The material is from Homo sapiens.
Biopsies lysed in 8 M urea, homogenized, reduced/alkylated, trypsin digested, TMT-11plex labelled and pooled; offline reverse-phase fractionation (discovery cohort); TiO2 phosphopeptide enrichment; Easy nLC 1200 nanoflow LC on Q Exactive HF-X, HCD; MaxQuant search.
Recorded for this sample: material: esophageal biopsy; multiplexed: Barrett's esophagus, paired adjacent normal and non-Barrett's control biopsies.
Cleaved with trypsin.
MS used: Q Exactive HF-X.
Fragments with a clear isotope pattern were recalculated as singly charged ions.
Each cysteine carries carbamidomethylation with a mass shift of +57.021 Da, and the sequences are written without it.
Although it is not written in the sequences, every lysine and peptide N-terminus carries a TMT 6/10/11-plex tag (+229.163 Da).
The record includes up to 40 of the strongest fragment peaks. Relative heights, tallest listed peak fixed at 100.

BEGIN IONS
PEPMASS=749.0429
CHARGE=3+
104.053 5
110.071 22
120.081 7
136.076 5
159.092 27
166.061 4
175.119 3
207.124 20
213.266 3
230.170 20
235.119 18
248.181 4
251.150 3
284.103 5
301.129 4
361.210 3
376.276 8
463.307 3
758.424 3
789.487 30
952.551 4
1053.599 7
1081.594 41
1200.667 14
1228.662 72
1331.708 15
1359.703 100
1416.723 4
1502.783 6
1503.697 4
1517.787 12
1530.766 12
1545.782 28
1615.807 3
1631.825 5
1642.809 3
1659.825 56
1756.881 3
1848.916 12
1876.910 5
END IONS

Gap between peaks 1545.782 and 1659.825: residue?
Observed difference: 114.043. Matching residue: asparagine (N). Residue mass: 114.043.

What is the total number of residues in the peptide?
Number of residues: 14.

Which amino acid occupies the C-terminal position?
Tyrosine, i.e. Y.

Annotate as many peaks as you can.
789.487 -> b3+; 952.551 -> b4+; 1081.594 -> b5+; 1228.662 -> b6+; 1359.703 -> b7+; 1545.782 -> b8+; 1659.825 -> b9+; 1756.881 -> b10+; 1642.809 -> b9-NH3+; 1876.910 -> b11-NH3+; 1053.599 -> a5+; 1200.667 -> a6+; 1331.708 -> a7+; 1517.787 -> a8+; 1631.825 -> a9+; 207.124 -> internal PH-CO; 235.119 -> internal PH; 251.150 -> internal HL; 301.129 -> internal WN; 104.053 -> M immonium; 110.071 -> H immonium; 120.081 -> F immonium; 136.076 -> Y immonium; 159.092 -> W immonium; 230.170 -> cleaved tag

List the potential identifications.
SKDYEFMWNPHLGY
Reliability: 0.98

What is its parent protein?
Creatine kinase B-type (CKB, P12277), residues 266 to 279.

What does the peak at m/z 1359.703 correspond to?
The signal at m/z 1359.703 is annotated b7+: the first 7 residues (SKDYEFM), charge 1+.